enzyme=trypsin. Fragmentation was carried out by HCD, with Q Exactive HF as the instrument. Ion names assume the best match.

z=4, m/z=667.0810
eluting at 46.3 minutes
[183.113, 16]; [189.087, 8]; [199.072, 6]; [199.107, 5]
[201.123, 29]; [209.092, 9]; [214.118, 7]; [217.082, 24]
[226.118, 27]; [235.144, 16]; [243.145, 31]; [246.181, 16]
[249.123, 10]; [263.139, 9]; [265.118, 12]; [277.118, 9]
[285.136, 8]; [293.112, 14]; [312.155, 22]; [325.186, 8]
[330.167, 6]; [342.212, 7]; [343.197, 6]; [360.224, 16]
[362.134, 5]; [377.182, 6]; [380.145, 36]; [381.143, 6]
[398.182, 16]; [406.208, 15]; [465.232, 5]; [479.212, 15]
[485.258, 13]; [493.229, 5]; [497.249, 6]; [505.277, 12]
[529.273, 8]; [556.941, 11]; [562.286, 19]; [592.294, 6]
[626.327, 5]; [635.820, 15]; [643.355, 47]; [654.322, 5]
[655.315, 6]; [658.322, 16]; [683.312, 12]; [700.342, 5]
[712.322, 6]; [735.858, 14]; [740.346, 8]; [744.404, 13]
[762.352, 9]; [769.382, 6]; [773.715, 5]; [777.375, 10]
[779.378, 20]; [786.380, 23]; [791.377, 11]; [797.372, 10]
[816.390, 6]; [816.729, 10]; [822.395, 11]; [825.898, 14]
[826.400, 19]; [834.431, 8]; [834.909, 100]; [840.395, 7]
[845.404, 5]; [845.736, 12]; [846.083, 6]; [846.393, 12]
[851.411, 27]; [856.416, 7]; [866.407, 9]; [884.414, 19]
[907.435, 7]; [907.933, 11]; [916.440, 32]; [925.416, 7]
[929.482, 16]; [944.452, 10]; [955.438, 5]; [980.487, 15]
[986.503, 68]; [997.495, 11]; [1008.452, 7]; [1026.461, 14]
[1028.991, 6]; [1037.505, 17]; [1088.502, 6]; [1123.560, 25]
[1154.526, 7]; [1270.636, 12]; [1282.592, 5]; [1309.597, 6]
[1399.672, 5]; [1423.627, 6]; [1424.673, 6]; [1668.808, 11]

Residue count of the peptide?
23 residues long.

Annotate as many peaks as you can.
  246.181 y2 +VK
  360.224 y3 +N
  643.355 y5 +PW
  744.404 y6 +T
  929.482 y8 +GQ
  986.503 y9 +G
  1123.560 y10 +H
  562.286 y10^2
  1270.636 y11 +F
  635.820 y11^2
  1399.672 y12 +E
  700.342 y12^2
  735.858 y13^2 +A
  786.380 y14^2 +T
  1668.808 y15 +P
  834.909 y15^2
  556.941 y15^3
  916.440 y16^2 +Y
  980.487 y17^2 +K
  1037.505 y18^2 +N
  779.378 y20^3 +YV
  822.395 y21^3 +E
  851.411 y22^3 +S
  201.123 b2 +IS
  330.167 b3 +E
  493.229 b4 +Y
  592.294 b5 +V
  834.431 b7 +NK
  997.495 b8 +Y
  840.395 b14^2
  342.212 y3-18
  343.197 y3-17
  529.273 y4-17
  626.327 y5-17
  777.375 y14-18^2
  825.898 y15-18^2
  826.400 y15-17^2
  907.435 y16-18^2
  907.933 y16-17^2
  1028.991 y18-17^2
  183.113 b2-18
  312.155 b3-18
  465.232 a4
  189.087 SE-28 internal
  199.072 SE-18 internal
  199.107 PT internal
  214.118 VN internal
  217.082 SE internal
  235.144 YV-28 internal
  243.145 NK internal
  249.123 EF-28 internal
  263.139 YV internal
  265.118 EY-28 internal
  277.118 EF internal
  285.136 FH internal
  293.112 EY internal
  362.134 SEY-18 internal
  377.182 YVN internal
  380.145 SEY internal
  398.182 PWN internal
  406.208 NKY internal
  479.212 SEYV internal
  497.249 PWNV internal
  505.277 YVNK internal
  683.312 PTAEFH internal

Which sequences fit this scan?
ISEYVNKYPTAEFHGGQTPWNVK (0.99)

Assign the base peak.
Ion y15^2 is the peak at m/z 834.909: the last 15 residues (PTAEFHGGQTPWNVK), charge 2+.